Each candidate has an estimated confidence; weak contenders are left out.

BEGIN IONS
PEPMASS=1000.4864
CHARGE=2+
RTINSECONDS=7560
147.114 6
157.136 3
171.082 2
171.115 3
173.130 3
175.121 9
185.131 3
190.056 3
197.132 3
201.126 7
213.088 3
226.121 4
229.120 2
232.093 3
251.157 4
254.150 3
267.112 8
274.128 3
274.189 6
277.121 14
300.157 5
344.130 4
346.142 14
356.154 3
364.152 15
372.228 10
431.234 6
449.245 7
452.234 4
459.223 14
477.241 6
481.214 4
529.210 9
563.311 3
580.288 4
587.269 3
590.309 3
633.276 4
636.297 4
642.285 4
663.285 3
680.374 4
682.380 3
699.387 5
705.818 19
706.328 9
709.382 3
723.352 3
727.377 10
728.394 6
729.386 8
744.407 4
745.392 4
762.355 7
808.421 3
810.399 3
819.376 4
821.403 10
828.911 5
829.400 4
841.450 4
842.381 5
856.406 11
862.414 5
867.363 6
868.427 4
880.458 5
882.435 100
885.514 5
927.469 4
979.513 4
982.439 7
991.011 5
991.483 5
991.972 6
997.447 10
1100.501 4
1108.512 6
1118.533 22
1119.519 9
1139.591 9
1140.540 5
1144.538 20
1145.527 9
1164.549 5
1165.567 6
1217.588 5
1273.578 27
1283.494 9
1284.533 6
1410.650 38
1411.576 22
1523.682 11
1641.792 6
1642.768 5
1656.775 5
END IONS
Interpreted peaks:
y1 +R: 175.121
y3 +NY: 452.234
y6 +PWF: 882.435
y7 +D: 997.447
y8 +F: 1144.538
y9 +E: 1273.578
y10 +H: 1410.650
y10(2+): 705.818
y11 +I: 1523.682
y11(2+): 762.355
y13(2+) +SI: 862.414
b2 +FE: 277.121
b3 +S: 364.152
b4 +I: 477.241
b5 +I: 590.309
b6 +H: 727.377
b7 +E: 856.406
b9 +FD: 1118.533
y12-17(2+): 810.399
b3-18: 346.142
b4-18: 459.223
b6-18: 709.382
b9-18: 1100.501
a4: 449.245
a6: 699.387
precursor-18(2+): 991.483
precursor-17(2+): 991.972
int. SI-28: 173.130
int. SI: 201.126
int. DP: 213.088
int. HE: 267.112
int. HEFD: 529.210
Proposed sequence: FESIIHEFDPWFNYR (prob. 0.99)
Formula: C97H126N22O25 | Matched intensity: 56% | Bonds covered: 10 of 14 | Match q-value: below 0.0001

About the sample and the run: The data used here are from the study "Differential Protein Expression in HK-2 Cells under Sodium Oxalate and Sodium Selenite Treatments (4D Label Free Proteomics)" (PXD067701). The sample material stems from Homo sapiens. Conditions of this sample: strain: HK-2; material: cells. Digestion of the proteins employed trypsin. Acquired on Q Exactive with HCD.